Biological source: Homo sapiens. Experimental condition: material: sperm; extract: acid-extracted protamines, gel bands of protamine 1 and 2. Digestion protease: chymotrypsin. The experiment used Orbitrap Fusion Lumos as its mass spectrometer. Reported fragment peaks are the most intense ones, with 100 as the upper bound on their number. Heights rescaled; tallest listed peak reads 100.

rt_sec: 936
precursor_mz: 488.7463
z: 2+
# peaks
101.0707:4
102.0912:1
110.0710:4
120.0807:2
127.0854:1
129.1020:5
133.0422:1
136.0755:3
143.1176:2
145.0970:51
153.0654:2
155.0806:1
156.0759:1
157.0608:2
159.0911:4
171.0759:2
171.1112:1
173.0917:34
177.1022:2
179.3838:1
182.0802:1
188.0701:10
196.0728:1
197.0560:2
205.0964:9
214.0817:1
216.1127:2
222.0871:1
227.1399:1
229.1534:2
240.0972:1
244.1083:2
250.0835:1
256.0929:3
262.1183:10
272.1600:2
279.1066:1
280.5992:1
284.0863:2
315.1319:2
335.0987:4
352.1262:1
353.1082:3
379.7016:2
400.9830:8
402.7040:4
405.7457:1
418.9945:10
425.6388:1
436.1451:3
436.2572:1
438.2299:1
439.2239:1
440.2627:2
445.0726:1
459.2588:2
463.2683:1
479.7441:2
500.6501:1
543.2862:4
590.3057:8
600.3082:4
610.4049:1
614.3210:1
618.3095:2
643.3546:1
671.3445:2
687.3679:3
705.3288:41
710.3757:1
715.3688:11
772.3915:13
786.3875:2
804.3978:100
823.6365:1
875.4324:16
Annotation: int(AV-CO) = 143.12 | a2 = 145.10 | b2-H2O = 155.08 | immonium W = 159.09 | int(AV) = 171.11 | b2 = 173.09 | y1 = 205.10 | y2-H2O = 244.11 | y2 = 262.12 | b3 = 272.16 | y7²⁺ = 402.70 | precursor-H2O²⁺ = 479.74 | b5 = 543.29 | y5 = 590.31 | y6 = 705.33 | b7 = 715.37 | b8 = 772.39 | y7-H2O = 786.39 | y7 = 804.40 | y8 = 875.43
ID: TAVDRTAGW (prob. 0.99)
Matched intensity: 72%
Cleavages seen: 7 of 8
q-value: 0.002
Measured neutral mass: 975.478 Da
Cleavage: one end was not made by the enzyme
Order not fixed by the main ion series: T6-A7